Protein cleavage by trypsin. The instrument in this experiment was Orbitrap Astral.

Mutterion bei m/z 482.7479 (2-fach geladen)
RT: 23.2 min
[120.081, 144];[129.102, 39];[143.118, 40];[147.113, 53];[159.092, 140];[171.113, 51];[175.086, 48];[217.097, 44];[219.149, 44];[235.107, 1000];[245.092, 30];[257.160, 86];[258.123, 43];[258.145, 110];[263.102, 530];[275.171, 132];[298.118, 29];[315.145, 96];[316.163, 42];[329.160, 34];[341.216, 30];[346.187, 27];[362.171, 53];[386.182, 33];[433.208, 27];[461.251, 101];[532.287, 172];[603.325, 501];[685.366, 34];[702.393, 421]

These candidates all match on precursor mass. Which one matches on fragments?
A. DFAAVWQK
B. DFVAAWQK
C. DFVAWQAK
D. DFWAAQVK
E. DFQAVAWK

Choice B (DFVAAWQK). Ion matches (b and y): 5 for A, 9 for B, 7 for C, 3 for D and 3 for E.

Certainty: 99%
Annotation:
mz,ion
235.107,a2
263.102,b2
603.325,y5
702.393,y6
532.287,y4
120.081,imm. F
159.092,imm. W
275.171,y2
258.145,y2-NH3
461.251,y3
315.145,internal WQ
257.160,y2-H2O
147.113,y1
362.171,b3
171.113,internal VA
258.123,internal AW
143.118,internal VA-CO
129.102,y1-H2O
685.366,y6-NH3
329.160,internal AAW
386.182,internal AWQ
245.092,b2-H2O
433.208,b4